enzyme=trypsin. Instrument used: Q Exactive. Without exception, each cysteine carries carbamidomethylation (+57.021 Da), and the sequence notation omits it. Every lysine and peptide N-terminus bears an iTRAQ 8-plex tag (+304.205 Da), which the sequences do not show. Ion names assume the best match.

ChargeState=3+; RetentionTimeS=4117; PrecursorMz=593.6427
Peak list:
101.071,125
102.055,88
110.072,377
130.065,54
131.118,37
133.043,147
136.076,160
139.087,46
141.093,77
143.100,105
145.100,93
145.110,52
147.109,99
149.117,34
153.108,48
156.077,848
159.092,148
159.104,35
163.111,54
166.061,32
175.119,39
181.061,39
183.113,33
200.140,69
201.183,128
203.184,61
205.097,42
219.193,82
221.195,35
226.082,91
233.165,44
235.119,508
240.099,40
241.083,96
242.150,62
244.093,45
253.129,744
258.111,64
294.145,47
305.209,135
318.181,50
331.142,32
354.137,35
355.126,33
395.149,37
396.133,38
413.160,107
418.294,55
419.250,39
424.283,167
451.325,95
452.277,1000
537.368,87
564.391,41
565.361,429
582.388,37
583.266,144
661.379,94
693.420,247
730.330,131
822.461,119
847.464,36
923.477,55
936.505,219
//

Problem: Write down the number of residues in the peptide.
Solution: The peptide is 12 residues long.

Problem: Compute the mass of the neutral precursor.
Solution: That works out to 1777.906 Da: (m/z − 1.00728) × 3.

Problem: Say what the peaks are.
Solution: 156.077 is y1 +H, 253.129 is y2 +P, 413.160 is y3 +C, 583.266 is y5 +GI, 730.330 is y6 +F, 452.277 is b1 +F, 565.361 is b2 +I, 693.420 is b3 +Q, 822.461 is b4 +E, 936.505 is b5 +N, 235.119 is y2-H2O, 395.149 is y3-H2O, 424.283 is a1, 537.368 is a2, 205.097 is internal-FG, 226.082 is internal-EN-H2O, 242.150 is internal-IQ, 244.093 is internal-EN, 318.181 is internal-IFG, 331.142 is internal-GIC, 101.071 is imm Q, 102.055 is imm E, 110.072 is imm H, 133.043 is imm C(cam), 305.209 is whole tag

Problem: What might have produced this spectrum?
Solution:
1) FIQENIFGICPH | 99%

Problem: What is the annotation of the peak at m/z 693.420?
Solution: The ion observed at m/z 693.420 is b3. It represents the first 3 residues (FIQ), charge 1+.

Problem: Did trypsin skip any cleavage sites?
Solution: There are none.

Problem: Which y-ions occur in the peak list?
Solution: y1, y2, y3, y5 and y6.

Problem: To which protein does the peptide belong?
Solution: Protein disulfide-isomerase A3 (PDIA3, P30101), residues 235 to 246.